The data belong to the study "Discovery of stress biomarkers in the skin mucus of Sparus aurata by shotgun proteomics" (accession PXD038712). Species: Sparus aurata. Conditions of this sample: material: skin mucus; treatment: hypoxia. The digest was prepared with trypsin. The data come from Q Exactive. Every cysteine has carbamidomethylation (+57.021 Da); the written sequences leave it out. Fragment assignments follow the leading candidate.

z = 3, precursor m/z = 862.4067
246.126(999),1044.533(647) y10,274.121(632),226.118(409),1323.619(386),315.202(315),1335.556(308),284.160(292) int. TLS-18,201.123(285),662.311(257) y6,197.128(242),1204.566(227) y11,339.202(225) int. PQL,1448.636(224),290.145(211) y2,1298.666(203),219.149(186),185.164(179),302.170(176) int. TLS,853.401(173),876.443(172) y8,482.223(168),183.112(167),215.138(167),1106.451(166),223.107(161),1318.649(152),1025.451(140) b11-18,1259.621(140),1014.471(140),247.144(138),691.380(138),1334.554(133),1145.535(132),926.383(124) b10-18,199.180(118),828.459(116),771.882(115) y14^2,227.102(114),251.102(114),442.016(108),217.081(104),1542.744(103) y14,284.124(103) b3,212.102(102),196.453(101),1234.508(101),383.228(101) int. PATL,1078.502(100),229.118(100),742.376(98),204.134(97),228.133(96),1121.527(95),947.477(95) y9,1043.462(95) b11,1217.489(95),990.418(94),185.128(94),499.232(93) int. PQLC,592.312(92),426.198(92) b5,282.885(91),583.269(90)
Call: DPAAADNTSTVPQLCPATLSVADDR
Estimated probability: 90%
Formula: C106H173N31O42S; Monoisotopic mass: 2584.2075 Da; Precursor error: -3.6 ppm; Source protein: ArfGAP with GTPase domain, ankyrin repeat and PH domain 2 (AGAP2, A0A671V330); Observed mass: 2584.198 Da; Order not shown by the fragments: D1-A3, D6-V11, P12-L14, T18-L19, S20-D23, D24-R25